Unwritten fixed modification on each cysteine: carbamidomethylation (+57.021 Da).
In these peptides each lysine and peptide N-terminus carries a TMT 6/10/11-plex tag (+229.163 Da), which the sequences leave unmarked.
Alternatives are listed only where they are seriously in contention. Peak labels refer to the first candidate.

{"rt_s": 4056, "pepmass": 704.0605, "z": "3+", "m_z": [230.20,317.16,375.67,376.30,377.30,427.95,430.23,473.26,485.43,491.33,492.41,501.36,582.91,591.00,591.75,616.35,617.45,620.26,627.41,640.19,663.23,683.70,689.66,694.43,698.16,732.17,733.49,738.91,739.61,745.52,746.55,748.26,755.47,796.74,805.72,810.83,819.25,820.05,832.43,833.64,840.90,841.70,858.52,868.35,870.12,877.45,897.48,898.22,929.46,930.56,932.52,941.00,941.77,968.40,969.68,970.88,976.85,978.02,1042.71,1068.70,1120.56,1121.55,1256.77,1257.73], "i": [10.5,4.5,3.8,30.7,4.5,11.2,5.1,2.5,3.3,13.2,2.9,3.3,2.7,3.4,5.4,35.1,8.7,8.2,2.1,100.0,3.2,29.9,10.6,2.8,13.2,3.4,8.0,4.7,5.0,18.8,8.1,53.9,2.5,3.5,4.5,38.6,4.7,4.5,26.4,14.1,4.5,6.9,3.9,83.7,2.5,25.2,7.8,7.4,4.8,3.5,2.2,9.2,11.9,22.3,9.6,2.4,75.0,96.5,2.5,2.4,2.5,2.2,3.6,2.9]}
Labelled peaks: none
Top hit: unknown
Precursor neutral mass: 2109.160 Da

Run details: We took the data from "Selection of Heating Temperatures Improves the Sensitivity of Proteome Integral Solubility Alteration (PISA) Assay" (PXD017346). The sample is from Homo sapiens. Recorded for this sample: material: cell line lysate. The digesting enzyme was trypsin. Measured on Orbitrap Fusion (CID). Fragment m/z values are accurate only to about 0.5.